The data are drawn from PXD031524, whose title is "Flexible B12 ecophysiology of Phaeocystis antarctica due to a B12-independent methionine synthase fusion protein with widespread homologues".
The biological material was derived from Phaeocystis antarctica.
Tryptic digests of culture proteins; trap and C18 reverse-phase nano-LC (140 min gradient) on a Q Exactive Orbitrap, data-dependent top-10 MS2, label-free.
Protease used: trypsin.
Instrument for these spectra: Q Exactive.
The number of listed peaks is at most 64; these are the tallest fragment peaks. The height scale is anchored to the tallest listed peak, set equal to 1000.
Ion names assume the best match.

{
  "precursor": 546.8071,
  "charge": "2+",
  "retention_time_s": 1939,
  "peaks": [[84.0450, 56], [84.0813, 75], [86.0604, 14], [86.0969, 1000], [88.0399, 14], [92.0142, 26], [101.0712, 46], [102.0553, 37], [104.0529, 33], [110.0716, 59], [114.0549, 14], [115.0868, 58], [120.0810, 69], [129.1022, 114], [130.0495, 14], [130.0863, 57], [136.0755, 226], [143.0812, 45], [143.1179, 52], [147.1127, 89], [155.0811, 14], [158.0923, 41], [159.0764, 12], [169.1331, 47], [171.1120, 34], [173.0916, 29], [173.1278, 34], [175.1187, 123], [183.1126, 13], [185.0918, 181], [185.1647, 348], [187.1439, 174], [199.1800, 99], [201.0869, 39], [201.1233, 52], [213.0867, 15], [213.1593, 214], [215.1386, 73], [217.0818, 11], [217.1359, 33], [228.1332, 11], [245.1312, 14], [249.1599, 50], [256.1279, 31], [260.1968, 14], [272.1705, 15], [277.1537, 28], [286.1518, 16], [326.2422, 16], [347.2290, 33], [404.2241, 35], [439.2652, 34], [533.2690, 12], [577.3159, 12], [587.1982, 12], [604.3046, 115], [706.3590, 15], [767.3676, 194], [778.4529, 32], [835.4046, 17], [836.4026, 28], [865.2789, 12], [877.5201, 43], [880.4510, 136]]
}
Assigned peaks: 175.1187 = y1 +R, 404.2241 = y3 +TQ, 533.2690 = y4 +E, 604.3046 = y5 +A, 767.3676 = y6 +Y, 880.4510 = y7 +I, 213.1593 = b2 +VI, 326.2422 = b3 +I, 158.0923 = y1-NH3, 286.1518 = y2-NH3, 185.1647 = a2, 173.0916 = int(AE-CO), 201.0869 = int(AE), 249.1599 = int(IY-CO), 277.1537 = int(IY), 84.0450 = E-H2O immonium, 86.0969 = L/I immonium, 101.0712 = Q immonium, 102.0553 = E immonium, 136.0755 = Y immonium
Ranked matches:
1) VIIYAETQR	0.99
Molecular formula: C49H81N13O15
Mass error: +2.0 ppm
Share of listed intensity explained: 60%
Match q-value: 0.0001
Protein: AMP-dependent synthetase/ligase domain-containing protein (PANT1444_LOCUS4085, A0A7S0HFZ1)
Protein positions: 165-173
Species: Phaeocystis antarctica
Observed mass: 1091.600 Da
Stretches of unproven order: V1-I2, T7-Q8